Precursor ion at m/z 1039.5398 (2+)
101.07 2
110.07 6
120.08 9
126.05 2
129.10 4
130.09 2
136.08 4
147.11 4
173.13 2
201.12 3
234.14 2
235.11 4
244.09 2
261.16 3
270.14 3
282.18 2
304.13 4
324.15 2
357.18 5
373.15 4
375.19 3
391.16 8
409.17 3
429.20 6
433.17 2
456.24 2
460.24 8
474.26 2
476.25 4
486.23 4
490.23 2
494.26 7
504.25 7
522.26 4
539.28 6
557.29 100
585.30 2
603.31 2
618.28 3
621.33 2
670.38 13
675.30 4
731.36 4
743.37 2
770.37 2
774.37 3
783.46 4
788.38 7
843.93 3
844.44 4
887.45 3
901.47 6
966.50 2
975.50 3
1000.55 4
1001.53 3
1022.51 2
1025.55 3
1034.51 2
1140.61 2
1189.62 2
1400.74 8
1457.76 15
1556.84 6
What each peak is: y1 (147.11), y2 (234.14), y4 (460.24), y5 (557.29), y6 (670.38), y7 (783.46), y10 (1140.61), y12 (1400.74), y13 (1457.76), y14 (1556.84), b2 (235.11), b4 (409.17), b5 (522.26), b6 (621.33), y1-H2O (129.10), y1-NH3 (130.09), y5-H2O (539.28), b3-H2O (304.13), b4-H2O (391.16), b5-H2O (504.25), b6-H2O (603.31), a5 (494.26), int SI-CO (173.13), int SI (201.12), int SSSI (375.19), int GPYD (433.17), int PYDEI (618.28), int PYDEII (731.36), Imm-F (120.08), Imm-Y (136.08)
Sequence: FSSSIVGPYDEIILPPESK, firm, 99%
Precursor mass error: +1.5 ppm
Bonds covered: 12 of 18
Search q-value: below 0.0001
Protein match: Oxaloacetate tautomerase Fahd2a, mitochondrial (Fahd2a, Q3TC72)
Organism: Mus musculus
Residues the ladder does not order: F1-S2, P8-Y9, D10-I12, P16-E17

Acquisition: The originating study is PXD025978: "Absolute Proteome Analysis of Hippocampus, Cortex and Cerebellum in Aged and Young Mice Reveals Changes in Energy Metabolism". The analysed material came from Mus musculus. Sample conditions: strain: C57BL/10J; extract: SDS lysate, MED FASP LysC and trypsin digest. Cleavage enzyme: trypsin. Acquisition: HCD on Q Exactive HF.